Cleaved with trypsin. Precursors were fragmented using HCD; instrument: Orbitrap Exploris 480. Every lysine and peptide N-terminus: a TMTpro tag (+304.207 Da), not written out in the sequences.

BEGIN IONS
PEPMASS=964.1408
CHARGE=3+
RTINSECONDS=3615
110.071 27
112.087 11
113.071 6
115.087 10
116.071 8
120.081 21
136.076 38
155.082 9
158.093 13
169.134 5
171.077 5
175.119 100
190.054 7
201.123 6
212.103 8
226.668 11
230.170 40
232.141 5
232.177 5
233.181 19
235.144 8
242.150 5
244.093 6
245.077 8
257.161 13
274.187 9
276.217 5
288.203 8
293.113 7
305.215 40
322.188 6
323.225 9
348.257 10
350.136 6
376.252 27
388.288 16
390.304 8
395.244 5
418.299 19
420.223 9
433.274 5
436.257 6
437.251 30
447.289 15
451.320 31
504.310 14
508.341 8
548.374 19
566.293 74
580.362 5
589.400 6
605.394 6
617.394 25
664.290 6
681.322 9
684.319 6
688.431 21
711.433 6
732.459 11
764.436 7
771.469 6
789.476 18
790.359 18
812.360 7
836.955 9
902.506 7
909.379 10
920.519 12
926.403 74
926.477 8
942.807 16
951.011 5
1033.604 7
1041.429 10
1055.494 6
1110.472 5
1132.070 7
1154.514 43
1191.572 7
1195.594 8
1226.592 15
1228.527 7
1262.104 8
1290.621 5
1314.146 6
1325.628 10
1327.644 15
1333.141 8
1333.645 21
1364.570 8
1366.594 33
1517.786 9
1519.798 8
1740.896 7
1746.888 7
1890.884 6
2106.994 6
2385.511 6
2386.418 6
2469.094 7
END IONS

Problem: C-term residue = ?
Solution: Arginine (R)

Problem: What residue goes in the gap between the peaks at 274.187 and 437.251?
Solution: The spacing comes out at 163.064. That corresponds to tyrosine (Y), residue mass 163.063.

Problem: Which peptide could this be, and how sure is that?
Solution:
1. AAGLATMISTM[Oxidation]RPDIDNMDEYVR: 0.99

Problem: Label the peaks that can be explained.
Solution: 175.119 = y1, 566.293 = y4, 926.403 = y7, 1154.514 = y9, 305.215 = intact tag, 136.076 = Imm-Y, 1366.594 = y11, 437.251 = y3, 376.252 = b1, 617.394 = b4, 688.431 = b5, 789.476 = b6, 942.807 = parent-CH4SO 3+, 447.289 = b2, 504.310 = b3, 257.161 = y2-NH3, 158.093 = y1-NH3, 920.519 = b7, 112.087 = Imm-R-NH3, 1041.429 = y8, 348.257 = a1, 909.379 = y7-NH3, 681.322 = y5, 274.187 = y2, 420.223 = y3-NH3, 245.077 = internal DE, 902.506 = b7-H2O, 293.113 = internal EY, 812.360 = y6, 1033.604 = b8, 771.469 = b6-H2O, 589.400 = a4, 201.123 = internal IS, 664.290 = y5-NH3, 242.150 = internal AGL

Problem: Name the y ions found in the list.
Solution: y1, y2, y3, y4, y5, y6, y7, y8, y9 and y11.

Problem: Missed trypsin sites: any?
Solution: Zero.

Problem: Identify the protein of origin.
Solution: Splicing factor 3B subunit 1 (SF3B1, O75533), residues 603 to 625.

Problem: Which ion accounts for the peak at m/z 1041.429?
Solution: Identity of m/z 1041.429: y8 - the last 8 residues (DNMDEYVR), charge 1+.